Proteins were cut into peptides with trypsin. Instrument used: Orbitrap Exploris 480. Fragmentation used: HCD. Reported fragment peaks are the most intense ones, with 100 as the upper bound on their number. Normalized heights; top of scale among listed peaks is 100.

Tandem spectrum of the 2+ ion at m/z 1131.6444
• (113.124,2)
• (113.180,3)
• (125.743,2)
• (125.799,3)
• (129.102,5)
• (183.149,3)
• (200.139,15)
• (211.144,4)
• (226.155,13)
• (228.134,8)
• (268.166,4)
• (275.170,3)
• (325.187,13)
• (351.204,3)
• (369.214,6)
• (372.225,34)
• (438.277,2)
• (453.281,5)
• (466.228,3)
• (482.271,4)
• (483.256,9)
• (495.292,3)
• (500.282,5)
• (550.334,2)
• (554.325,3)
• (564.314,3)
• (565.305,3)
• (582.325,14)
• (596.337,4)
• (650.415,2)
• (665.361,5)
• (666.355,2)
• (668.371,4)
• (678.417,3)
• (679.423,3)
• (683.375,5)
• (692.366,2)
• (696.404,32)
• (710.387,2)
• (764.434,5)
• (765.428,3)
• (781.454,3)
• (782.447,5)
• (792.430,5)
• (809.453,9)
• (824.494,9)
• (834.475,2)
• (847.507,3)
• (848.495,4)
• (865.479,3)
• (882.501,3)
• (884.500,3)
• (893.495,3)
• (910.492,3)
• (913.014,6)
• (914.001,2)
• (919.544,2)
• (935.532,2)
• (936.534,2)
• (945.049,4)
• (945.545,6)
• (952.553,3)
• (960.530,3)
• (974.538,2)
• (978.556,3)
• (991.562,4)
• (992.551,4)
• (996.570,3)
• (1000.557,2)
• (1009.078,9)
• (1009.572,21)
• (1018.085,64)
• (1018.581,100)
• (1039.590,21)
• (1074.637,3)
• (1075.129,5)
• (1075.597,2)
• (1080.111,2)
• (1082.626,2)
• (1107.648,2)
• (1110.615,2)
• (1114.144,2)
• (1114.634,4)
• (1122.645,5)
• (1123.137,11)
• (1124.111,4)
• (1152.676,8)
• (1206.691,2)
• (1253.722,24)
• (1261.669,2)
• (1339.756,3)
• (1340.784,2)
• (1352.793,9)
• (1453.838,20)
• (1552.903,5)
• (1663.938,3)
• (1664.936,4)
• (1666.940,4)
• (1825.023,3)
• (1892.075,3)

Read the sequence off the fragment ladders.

Given a precursor m/z of 1131.6444 and a charge of 2+, the neutral mass equals 2261.274 Da.

With water plus a proton (19.018) as the starting point, the y ladder from the C-terminus reads:
y2 275.170: +256.152 = a gap that fits K + Q (order open)
y3 372.225: +97.055 = P
y4 500.282: +128.057 = Q
y6 696.404: +196.122 = a gap that fits P + V (order open)
y7 824.494: +128.090 = K
y8 952.553: +128.059 = Q
y9 1039.590: +87.037 = S
y10 1152.676: +113.086 = L/I
y11 1253.722: +101.046 = T
y12 1352.793: +99.071 = V
y13 1453.838: +101.045 = T
y14 1552.903: +99.065 = V
y15 1666.940: +114.037 = N
y17 1825.023: +158.083 = a gap that fits A + S, or G + T (order open)
From the final y ion to the full peptide (MH+): 437.26 = a stretch that the mass alone does not identify

The b series goes from the N-terminus, and its starting value is a proton (1.007):
b2 228.134: +227.127 = a gap that fits A + R, or L/I + N, or Q + V (order open)
b3 325.187: +97.053 = P
b4 438.277: +113.090 = L/I
b5 495.292: +57.015 = G
b6 596.337: +101.045 = T
b7 710.387: +114.050 = N
b8 809.453: +99.066 = V
b9 910.492: +101.039 = T
b10 1009.572: +99.080 = V
b11 1110.615: +101.043 = T
b? 1663.938: +553.323 = a stretch that the mass alone does not identify

Given the precursor mass, the b ion at 1663.938 and the y ion at 696.404 break bonds that are 97.05 apart: P
Given the precursor mass, the b ion at 1663.938 and the y ion at 500.282 break bonds that are 99.07 apart: V

So far the sequence reads <gap 227.127>PLGTNVTVTLSQKPVQP<gap 256.152>, with masses in place of the unread parts. L is written for L/I.

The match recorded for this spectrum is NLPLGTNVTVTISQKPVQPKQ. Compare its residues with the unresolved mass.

NL weighs 227.127, for the gap of 227.127.
KQ weighs 256.154, for the gap of 256.152.
Calculated mass 2261.274 Da; observed 2261.274 Da.

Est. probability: 99%
Identified fragments:
m/z 275.170: y2
m/z 372.225: y3
m/z 500.282: y4
m/z 696.404: y6
m/z 824.494: y7
m/z 952.553: y8
m/z 1039.590: y9
m/z 1152.676: y10
m/z 1253.722: y11
m/z 1352.793: y12
m/z 1453.838: y13
m/z 1552.903: y14
m/z 1666.940: y15
m/z 884.500: y16++
m/z 1825.023: y17
m/z 913.014: y17++
m/z 1018.085: y19++
m/z 1074.637: y20++
m/z 228.134: b2
m/z 325.187: b3
m/z 438.277: b4
m/z 495.292: b5
m/z 596.337: b6
m/z 710.387: b7
m/z 809.453: b8
m/z 910.492: b9
m/z 1009.572: b10
m/z 1110.615: b11
m/z 1663.938: b16
m/z 482.271: y4-H2O
m/z 483.256: y4-NH3
m/z 582.325: y5-NH3
m/z 935.532: y8-NH3
m/z 1009.078: y19-H2O++
m/z 692.366: b7-H2O
m/z 792.430: b8-NH3
m/z 991.562: b10-H2O
m/z 992.551: b10-NH3
m/z 200.139: a2
m/z 781.454: a8
m/z 882.501: a9
m/z 1082.626: a11
m/z 1122.645: parent-H2O++
m/z 1123.137: parent-NH3++
m/z 183.149: int LP-CO
m/z 211.144: int LP
m/z 226.155: int KP
m/z 268.166: int PLG
m/z 369.214: int PLGT
m/z 453.281: int QKPV
m/z 550.334: int PVQPK
m/z 936.534: y8-NH3 13C
m/z 1018.581: y19++ 13C
m/z 1664.936: b16 13C